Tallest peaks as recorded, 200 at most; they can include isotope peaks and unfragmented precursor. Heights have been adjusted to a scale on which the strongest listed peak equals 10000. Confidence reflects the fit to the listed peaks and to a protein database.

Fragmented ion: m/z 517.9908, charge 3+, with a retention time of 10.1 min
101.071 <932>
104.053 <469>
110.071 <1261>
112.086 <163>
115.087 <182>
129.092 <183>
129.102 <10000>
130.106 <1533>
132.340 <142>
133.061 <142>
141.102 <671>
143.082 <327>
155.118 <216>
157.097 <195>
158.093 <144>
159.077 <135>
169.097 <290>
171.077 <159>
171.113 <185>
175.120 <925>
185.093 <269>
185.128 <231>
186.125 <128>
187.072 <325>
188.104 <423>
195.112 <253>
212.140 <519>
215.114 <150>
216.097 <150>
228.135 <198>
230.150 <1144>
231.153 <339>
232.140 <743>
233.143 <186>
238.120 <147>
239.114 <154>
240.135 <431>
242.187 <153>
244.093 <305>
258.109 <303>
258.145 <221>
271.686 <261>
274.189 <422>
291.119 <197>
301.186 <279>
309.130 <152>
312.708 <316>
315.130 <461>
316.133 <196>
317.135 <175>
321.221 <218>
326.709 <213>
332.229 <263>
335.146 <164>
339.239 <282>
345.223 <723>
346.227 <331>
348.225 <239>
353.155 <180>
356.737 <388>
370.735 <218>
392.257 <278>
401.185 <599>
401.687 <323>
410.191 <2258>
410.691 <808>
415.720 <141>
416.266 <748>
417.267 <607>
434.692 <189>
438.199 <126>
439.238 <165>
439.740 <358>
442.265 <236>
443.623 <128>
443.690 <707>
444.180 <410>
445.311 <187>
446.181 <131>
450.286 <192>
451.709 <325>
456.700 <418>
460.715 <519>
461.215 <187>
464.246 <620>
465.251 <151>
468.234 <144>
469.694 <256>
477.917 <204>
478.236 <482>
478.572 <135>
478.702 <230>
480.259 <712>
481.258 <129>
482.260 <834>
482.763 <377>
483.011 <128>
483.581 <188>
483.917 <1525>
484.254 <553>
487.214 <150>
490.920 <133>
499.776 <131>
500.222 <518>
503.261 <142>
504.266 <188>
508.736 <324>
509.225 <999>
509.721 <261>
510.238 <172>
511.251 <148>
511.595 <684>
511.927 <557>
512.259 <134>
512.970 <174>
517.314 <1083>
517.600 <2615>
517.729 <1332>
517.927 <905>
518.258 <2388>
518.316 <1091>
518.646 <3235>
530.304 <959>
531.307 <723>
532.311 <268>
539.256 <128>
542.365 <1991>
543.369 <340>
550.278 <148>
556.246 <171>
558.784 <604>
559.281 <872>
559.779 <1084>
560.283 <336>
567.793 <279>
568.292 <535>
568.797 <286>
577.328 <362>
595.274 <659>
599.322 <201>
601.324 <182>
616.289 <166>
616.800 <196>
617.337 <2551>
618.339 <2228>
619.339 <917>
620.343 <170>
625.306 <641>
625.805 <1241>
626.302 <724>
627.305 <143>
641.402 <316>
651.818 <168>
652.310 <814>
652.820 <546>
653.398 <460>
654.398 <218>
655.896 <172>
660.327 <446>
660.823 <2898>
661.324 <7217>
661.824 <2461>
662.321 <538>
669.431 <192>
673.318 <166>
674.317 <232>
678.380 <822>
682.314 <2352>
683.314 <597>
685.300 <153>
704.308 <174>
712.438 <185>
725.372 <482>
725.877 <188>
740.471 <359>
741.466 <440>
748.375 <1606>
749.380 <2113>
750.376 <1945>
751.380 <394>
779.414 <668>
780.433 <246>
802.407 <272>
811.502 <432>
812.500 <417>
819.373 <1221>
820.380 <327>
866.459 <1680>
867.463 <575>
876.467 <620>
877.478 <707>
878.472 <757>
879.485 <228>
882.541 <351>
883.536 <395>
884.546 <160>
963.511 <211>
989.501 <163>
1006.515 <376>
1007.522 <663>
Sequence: KLKEAVAAAQPLKGK
Assignment confidence: probable
Mods: none
Formula: C70H126N20O19
Calculated mass: 1550.9508 Da
Mass error: -0.2 ppm
Bonds covered: 9 of 14
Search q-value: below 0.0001
Organism: Akkermansia muciniphila
Neutral mass: 1550.951 Da
Stretches of unproven order: K3-V6, K13-K15
Explained peaks: 129.102: y1-H2O, 542.365: y5, 130.106: y1-H2O iso1, 101.071: imm Q, 653.398: y6-NH3, 741.466: y7, 811.502: b8, 812.500: b8 iso1, 883.536: y9, 740.471: b7, 882.541: b9, 543.369: y5 iso1, 332.229: y3, 271.686: y5++, 442.265: y9++, 370.735: b7++, 654.398: y6-NH3 iso1, 326.709: b6-NH3++, 669.431: b6, 445.311: y4, 712.438: y14++, 655.896: y13++, 884.546: y9 iso1, 242.187: b2, 186.125: y2-H2O
Apparently also in the isolation window: TKADQEKMSNALGR [z=3] - 175.120: y1, 230.150: b2, 232.140: y2, 301.186: b3, 345.223: y3, 530.304: y5, 617.337: y6, 673.318: b6, 748.375: y7, 876.467: y8

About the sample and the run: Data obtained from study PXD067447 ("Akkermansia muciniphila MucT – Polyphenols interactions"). Sample origin: Akkermansia muciniphila ATCC BAA-835. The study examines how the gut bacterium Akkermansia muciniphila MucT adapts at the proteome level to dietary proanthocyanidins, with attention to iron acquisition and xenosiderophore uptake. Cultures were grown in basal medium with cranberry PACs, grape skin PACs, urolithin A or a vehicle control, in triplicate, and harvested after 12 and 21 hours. Conditions of this sample: strain: MucT (ATCC BAA-835); material: cells; medium: basal medium; treatment: vehicle control; time: 21 h. Proteins were proteolysed with trypsin. Fragmentation: HCD; instrument: Orbitrap Exploris 480.